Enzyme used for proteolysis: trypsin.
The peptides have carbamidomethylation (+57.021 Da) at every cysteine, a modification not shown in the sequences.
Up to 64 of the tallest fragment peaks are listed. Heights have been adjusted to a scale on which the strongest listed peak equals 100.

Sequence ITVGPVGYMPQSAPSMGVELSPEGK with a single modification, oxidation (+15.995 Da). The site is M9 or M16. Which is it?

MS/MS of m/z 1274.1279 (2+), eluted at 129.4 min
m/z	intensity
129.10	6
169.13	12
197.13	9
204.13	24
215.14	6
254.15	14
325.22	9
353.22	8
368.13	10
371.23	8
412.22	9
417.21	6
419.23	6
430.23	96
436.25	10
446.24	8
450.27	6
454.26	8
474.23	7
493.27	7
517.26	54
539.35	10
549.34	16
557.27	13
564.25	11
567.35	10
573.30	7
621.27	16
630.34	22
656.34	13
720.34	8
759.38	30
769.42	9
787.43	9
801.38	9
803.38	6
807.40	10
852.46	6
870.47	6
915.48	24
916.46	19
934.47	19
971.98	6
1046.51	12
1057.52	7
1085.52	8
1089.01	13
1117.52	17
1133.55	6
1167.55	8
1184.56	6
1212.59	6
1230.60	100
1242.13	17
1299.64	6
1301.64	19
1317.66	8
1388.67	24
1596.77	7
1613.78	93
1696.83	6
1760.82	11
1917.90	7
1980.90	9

A modification at M9 accounts for b9 at 934.47, y14 at 1388.67 and y16 at 1613.78, whereas one at M16 does not. The peptide is ITVGPVGYM[Oxidation]PQSAPSMGVELSPEGK; the site is M9.

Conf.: very strong, 99%
Peaks accounted for: y12 at 1230.60 | y4 at 430.23 | y16 at 1613.78 | y5 at 517.26 | y7 at 759.38 | y14 at 1388.67 | y2 at 204.13 | y9 at 915.48 | y6 at 630.34 | b9-H2O at 916.46 | y13 at 1301.64 | b9 at 934.47 | y22^2+ at 1117.52 | p-CH4SO^2+ at 1242.13 | b6-H2O at 549.34 | int VGP at 254.15 | y21^2+ at 1089.01 | y10 at 1046.51 | y17 at 1760.82 | int PVGYM[Oxidation] at 564.25 | y16^2+ at 807.40 | a6 at 539.35 | int GYM[Oxidation] at 368.13 | b6 at 567.35 | b2-H2O at 197.13 | b8-H2O at 769.42 | b8 at 787.43 | y4-H2O at 412.22 | y19 at 1980.90 | b13 at 1317.66 | b4-H2O at 353.22 | y22-CH4SO^2+ at 1085.52 | b4 at 371.23 | y16-NH3 at 1596.77 | b19 at 1917.90 | int PVGY at 417.21 | y11 at 1133.55 | y17-CH4SO at 1696.83 | b13-H2O at 1299.64 | b9-CH4SO at 870.47 | b2 at 215.14 | y1-H2O at 129.10 | b5-H2O at 450.27 | y12-H2O at 1212.59